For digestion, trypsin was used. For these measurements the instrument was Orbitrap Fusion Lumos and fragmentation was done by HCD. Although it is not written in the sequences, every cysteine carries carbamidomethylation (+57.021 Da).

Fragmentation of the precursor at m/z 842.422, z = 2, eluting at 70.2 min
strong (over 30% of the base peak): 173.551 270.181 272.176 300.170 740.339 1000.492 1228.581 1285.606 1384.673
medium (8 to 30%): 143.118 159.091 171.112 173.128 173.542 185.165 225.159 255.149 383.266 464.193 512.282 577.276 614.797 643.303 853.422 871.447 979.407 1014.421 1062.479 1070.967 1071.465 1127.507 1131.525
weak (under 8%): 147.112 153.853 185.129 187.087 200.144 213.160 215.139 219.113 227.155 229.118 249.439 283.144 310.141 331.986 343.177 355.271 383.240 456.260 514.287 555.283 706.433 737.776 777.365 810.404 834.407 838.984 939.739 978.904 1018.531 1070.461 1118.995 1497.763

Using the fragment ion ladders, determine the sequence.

The precursor ion at m/z 842.422 carries charge 2+, so its neutral mass is 1682.829 Da.

The y ladder begins at 19.018 (water plus a proton) and is read from the C-terminus:
y(n) 464.193: +445.175 = a gap, not read here
y(n) 577.276: +113.083 = L/I
y(n) 740.339: +163.063 = Y
y(n) 853.422: +113.083 = L/I
y(n) 1000.492: +147.070 = F
y(n) 1131.525: +131.033 = M
y(n) 1228.581: +97.056 = P
y(n) 1285.606: +57.025 = G
y(n) 1384.673: +99.067 = V
y(n) 1497.763: +113.090 = L/I
Delta (MH+ - last y): 186.07 = W

b ions, from the N-terminus, starting at a proton (1.007):
b2 300.170: +299.163 = a mass that would fit L/I + W
b(n) 456.260: +156.090 = a mass that would fit R, or G + V

So far the sequence reads WLVGPMFLYL[gap 445.175], with masses in place of the unread parts. I and L are not distinguished.

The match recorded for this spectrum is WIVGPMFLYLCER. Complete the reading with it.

445.175: C[Carbamidomethyl]ER, 445.174 by calculation
Its calculated mass is 1682.831 Da, and the precursor gives 1682.829.

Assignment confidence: 99%
Marked peaks: [(464.193, "y3"), (577.276, "y4"), (740.339, "y5"), (853.422, "y6"), (1000.492, "y7"), (1131.525, "y8"), (1228.581, "y9"), (614.797, "y9²⁺"), (1285.606, "y10"), (643.303, "y10²⁺"), (1384.673, "y11"), (1497.763, "y12"), (300.170, "b2"), (456.260, "b4"), (272.176, "a2"), (185.165, "internal IV-CO"), (213.160, "internal IV"), (270.181, "internal IVG"), (159.091, "W immonium")]